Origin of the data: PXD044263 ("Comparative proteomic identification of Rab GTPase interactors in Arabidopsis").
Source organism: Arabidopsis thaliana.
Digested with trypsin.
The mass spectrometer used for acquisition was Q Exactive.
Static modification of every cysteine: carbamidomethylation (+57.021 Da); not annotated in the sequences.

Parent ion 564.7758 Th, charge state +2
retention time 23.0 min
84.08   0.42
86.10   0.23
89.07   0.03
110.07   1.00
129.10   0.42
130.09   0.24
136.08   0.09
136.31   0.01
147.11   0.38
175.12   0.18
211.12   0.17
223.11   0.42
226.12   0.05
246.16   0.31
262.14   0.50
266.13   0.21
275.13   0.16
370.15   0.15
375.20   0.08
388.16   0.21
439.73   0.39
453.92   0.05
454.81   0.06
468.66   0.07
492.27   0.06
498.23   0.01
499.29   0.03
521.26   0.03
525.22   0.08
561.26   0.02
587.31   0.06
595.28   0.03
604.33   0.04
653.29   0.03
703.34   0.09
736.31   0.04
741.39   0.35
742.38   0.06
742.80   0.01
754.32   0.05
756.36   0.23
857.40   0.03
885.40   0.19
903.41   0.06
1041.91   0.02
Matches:
1. SYHHQTIDK | firm, 99%
PTMs: none
Chemical formula: C49H73N15O16
Monoisotopic mass: 1127.5360 Da
Intensity explained: 75%
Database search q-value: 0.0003
Residues the ladder does not order: none
Marked peaks: 84.08 = K-NH3 immonium | 86.10 = L/I immonium | 110.07 = H immonium | 129.10 = y1-H2O | 130.09 = y1-NH3 | 136.08 = Y immonium | 147.11 = y1 | 223.11 = a2 | 262.14 = y2 | 266.13 = internal HQ | 275.13 = internal HH | 370.15 = b3-H2O | 388.16 = b3 | 439.73 = y7++ | 521.26 = y8++ | 525.22 = b4 | 587.31 = y5-NH3 | 604.33 = y5 | 653.29 = b5 | 736.31 = b6-H2O | 741.39 = y6 | 754.32 = b6